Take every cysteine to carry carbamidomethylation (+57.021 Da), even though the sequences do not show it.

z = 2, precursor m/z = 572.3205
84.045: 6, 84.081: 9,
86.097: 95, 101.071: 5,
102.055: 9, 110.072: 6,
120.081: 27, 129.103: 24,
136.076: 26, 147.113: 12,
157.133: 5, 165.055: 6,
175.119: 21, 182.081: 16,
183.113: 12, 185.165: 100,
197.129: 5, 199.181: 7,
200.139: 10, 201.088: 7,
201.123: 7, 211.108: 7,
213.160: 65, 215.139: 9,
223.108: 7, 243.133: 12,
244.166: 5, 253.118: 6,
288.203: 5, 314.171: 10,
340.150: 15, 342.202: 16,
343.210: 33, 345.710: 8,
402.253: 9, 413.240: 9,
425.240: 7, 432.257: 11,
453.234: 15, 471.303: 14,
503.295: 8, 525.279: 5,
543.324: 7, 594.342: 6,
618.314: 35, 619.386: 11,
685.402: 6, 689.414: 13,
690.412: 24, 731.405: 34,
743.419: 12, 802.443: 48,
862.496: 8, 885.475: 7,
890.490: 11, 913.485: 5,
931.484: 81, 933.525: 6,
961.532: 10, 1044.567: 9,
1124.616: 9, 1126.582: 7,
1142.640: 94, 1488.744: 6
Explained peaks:
y1+ +R	175.119
y2+ +L	288.203
y4+ +SG	432.257
y5+ +A	503.295
y7+ +LS[+27.9949]	731.405
y8+ +A	802.443
y9+ +E	931.484
y10+ +L	1044.567
b2+ +VL	213.160
b3+ +E	342.202
b4+ +A	413.240
a2+	185.165
EA internal	201.088
LE-CO internal	215.139
LE internal	243.133
LEA internal	314.171
imm. E-H2O	84.045
imm. L/I	86.097
imm. E	102.055
Match: VLEALS[+27.9949]ASGLR
Match probability: 90%
Formula: C49H86N14O17 | Theoretical neutral mass: 1142.6295 Da | Intensity explained: 49% | Cleavages seen: 8 of 10 | Observed mass: 1142.626 Da | Order not shown by the fragments: L5-S6, S8-G9

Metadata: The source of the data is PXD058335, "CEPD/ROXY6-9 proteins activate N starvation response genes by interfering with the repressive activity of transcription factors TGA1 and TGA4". The biological source of the sample is Arabidopsis thaliana. Sample details: strain: Col-0; material: root; treatment: biotin 150 µM, 1 h; extract: streptavidin pull-down of biotinylated proteins. Protein digestion was performed with trypsin. The peptides were measured on Q Exactive HF. Fragments with a clear isotope pattern were recalculated as singly charged ions.